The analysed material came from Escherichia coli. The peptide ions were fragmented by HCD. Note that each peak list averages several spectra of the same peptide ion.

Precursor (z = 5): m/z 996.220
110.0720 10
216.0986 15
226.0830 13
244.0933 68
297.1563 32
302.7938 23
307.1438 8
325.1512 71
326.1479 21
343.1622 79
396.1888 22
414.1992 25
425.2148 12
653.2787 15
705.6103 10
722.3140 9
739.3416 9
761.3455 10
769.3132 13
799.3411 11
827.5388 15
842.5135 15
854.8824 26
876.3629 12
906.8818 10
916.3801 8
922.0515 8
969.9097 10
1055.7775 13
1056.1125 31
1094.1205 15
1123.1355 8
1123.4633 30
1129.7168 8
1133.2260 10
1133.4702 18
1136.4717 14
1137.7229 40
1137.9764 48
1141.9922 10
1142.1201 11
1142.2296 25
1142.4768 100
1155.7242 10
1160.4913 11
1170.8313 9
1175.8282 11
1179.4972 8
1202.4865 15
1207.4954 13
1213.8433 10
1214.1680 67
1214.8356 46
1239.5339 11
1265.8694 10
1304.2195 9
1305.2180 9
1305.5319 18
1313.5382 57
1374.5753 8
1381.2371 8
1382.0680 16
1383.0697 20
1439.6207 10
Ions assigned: 307.1438: y2+ +C[+57.0215]K, 653.2787: y5+ +NTM, 854.8824: y14++, 1207.4954: y21++, 1313.5382: y23++ +PD, 1382.0680: y24++ +H, 1055.7775: y28+++, 1094.1205: y29+++ +D, 1123.1355: y30+++ +S, 1175.8282: y32+++ +TG, 1213.8433: y33+++ +N, 1265.8694: y35+++ +GV, 1304.2195: y36+++ +N[+0.9840], 244.0933: b2+ +EN, 343.1622: b3+ +V, 414.1992: b4+ +A, 739.3416: b7+ +PNN, 1239.5339: b12+, 226.0830: b2-H2O+, 325.1512: b3-H2O+, 396.1888: b4-H2O+, 722.3140: b7-NH3+, 216.0986: a2+, 326.1479: int PNN, 425.2148: int PNNV, 110.0720: immonium H, 1056.1125: y28+++ M+1, 1123.4633: y30+++ M+1
Likeliest peptide: ENVAPNNVDNN[+0.9840]GVNTGSDGTMLHPDGSSMNNDGMTKDEEHKNTMC[+57.0215]K
Est. probability: 60%
Runners-up: ENVAPNNVDN[+0.9840]NGVNTGSDGTMLHPDGSSMNNDGMTKDEEHKNTMC[+57.0215]K - 10%; ENVAPNNVDNNGVN[+0.9840]TGSDGTMLHPDGSSMNNDGMTKDEEHKNTMC[+57.0215]K - 5%
Same sequence; the site is what is uncertain.